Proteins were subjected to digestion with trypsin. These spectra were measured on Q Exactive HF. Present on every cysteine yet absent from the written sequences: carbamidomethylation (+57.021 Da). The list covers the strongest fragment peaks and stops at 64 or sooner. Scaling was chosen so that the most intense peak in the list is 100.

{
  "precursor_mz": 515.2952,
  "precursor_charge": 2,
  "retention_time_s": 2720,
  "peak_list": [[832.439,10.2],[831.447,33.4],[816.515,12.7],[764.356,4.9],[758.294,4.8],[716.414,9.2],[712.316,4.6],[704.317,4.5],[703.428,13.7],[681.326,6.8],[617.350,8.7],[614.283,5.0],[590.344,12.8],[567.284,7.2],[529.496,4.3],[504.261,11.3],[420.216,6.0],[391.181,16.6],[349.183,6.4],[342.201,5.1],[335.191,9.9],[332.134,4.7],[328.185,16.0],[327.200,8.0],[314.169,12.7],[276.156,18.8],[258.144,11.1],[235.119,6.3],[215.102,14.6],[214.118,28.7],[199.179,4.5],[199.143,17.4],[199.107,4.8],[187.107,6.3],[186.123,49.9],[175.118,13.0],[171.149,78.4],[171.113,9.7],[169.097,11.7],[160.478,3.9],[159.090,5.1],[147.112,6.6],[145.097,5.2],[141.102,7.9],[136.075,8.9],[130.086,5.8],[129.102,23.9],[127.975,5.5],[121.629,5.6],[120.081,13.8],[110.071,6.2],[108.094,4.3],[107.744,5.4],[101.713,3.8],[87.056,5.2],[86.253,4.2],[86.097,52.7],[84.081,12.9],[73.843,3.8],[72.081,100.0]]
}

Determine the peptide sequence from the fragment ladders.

Charge 2+ and m/z 515.2952 put the neutral mass of the precursor at 1028.576 Da.

The y ladder begins at 19.018 (water plus a proton) and is read from the C-terminus:
y1 147.112: +128.094 = K
y2 276.156: +129.044 = E
y3 391.181: +115.025 = D
y4 504.261: +113.080 = L/I
y5 617.350: +113.089 = L/I
y6 716.414: +99.064 = V
y7 831.447: +115.033 = D
From the last y ion to the intact peptide (MH+): 198.14 = a gap consistent with V + V

Here is the b series, read from the N-terminus and starting from a proton (1.007):
b2 199.143: +198.136 = a gap consistent with V + V
b3 314.169: +115.026 = D

These steps get as far as [198.136 Da]DVLLDEK, leaving the gaps open. Leu and Ile weigh the same, so both are written L.

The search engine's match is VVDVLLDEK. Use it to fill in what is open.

198.136 Da is VV, whose residues add up to 198.137.
Total: 1028.575 Da calculated, 1028.576 Da from the precursor.

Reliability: 99%
What each peak is:
imm(V) 72.081
imm(K-NH3) 84.081
imm(L/I) 86.097
y1-H2O 129.102
y1-NH3 130.086
y1 147.112
a2 171.149
internal-VD-CO 187.107
b2 199.143
internal-VD 215.102
y2-H2O 258.144
y2 276.156
b3 314.169
internal-DVL 328.185
internal-LLD 342.201
y3 391.181
y4 504.261
y5 617.350
y6 716.414
y7 831.447
Likely co-fragmented peptide: HPDVDTVVNFASSR/3 at m/z 515.25, with y1 175.118, b2 235.119, y3 349.183, y4 420.216, y5 567.284, y6 681.326, b7 764.356